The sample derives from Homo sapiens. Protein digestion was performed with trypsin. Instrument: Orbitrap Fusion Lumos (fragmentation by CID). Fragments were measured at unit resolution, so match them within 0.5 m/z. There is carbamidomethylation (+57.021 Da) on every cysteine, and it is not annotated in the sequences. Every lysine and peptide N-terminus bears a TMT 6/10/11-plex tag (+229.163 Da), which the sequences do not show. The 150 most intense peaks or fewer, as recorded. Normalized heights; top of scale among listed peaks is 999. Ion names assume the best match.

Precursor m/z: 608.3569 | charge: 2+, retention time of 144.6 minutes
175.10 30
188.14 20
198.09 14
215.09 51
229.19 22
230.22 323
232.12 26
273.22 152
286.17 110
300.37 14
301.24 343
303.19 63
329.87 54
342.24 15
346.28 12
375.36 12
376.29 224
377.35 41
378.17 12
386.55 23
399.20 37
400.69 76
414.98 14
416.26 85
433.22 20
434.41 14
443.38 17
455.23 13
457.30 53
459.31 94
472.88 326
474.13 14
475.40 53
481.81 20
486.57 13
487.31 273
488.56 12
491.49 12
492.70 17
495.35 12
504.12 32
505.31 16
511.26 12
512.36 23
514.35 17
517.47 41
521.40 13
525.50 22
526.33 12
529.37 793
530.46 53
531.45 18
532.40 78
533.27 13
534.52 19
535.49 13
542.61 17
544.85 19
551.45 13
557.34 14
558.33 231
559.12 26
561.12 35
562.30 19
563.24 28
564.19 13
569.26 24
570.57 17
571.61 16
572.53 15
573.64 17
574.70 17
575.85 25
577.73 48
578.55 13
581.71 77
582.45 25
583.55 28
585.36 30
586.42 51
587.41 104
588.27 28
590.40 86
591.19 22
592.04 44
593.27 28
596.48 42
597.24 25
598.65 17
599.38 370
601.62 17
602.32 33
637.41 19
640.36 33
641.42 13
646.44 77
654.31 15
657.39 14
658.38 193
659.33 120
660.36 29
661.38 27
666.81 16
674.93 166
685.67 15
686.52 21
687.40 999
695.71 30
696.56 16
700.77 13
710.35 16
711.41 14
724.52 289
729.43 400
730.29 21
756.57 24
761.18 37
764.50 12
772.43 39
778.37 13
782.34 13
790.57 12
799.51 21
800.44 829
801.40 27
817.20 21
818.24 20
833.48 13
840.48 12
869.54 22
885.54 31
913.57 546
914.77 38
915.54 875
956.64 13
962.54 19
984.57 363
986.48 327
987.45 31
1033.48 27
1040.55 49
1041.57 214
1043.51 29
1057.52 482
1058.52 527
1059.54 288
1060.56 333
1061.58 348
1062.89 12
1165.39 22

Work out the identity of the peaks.
175.10 (y1 +R), 232.12 (y2 +G), 303.19 (y3 +A), 416.26 (y4 +L), 529.37 (y5 +L), 658.38 (y6 +E), 729.43 (y7 +A), 915.54 (y8 +W), 301.24 (b1 +A), 487.31 (b2 +W), 558.33 (b3 +A), 687.40 (b4 +E), 800.44 (b5 +L), 913.57 (b6 +L), 984.57 (b7 +A), 1041.57 (b8 +G), 215.09 (y2-NH3), 286.17 (y3-NH3), 399.20 (y4-NH3), 512.36 (y5-NH3), 640.36 (y6-H2O), 273.22 (a1), 459.31 (a2), 772.43 (a5), 885.54 (a6), 599.38 (p-H2O++), 730.29 (y7 isotope), 801.40 (b5 isotope)

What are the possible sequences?
AWAELLAGR, very strong, 99%

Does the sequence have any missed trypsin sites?
Missed sites: 0.

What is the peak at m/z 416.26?
m/z 416.26 is due to y4, that is, the last 4 residues (LAGR), charge 1+.

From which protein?
Fanconi anemia group A protein (FANCA, O15360), residues 21 to 29.